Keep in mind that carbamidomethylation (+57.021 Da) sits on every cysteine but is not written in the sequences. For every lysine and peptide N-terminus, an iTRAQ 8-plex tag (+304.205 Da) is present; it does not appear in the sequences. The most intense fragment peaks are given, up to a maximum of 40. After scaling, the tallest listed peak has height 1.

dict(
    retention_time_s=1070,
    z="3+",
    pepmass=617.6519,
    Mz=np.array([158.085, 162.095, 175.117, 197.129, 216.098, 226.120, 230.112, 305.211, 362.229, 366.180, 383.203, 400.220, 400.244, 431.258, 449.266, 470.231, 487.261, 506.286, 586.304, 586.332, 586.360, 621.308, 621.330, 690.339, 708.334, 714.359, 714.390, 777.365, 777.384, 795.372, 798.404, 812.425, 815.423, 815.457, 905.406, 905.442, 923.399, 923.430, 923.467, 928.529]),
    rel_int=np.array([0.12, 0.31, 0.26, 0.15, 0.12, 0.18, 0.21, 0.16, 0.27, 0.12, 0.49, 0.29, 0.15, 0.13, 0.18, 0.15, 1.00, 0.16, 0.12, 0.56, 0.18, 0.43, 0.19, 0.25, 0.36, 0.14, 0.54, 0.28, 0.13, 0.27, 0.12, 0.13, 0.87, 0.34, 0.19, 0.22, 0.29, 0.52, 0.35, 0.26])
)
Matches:
1. GSGDSSQITQVSPQR [high]
PTMs: only the fixed ones; Precursor error: -5.3 ppm; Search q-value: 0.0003; Neutral mass: 1849.934 Da; Stretches of unproven order: P13-Q14
Fragment ions:
y1 175.12
int SQ 216.10
int TQ 230.11
tag ion 305.21
b1 362.23
y3-NH3 383.20
y3 400.22
b2-H2O 431.26
b2 449.27
y4-NH3 470.23
y4 487.26
b3 506.29
y5 586.33
b4 621.31
b5-H2O 690.34
b5 708.33
y6 714.39
b6-H2O 777.37
b6 795.37
y7-NH3 798.40
y7 815.42
b7-H2O 905.44
b7 923.43
y8 928.53

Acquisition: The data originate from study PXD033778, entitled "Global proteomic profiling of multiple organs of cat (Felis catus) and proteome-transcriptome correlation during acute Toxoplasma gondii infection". This one is from Felis catus. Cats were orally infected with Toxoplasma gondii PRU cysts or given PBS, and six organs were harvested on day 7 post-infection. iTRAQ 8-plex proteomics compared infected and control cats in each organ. Sample details: time: 7 days post-infection. The digest was prepared with trypsin. The experiment used TripleTOF 5600 as its mass spectrometer.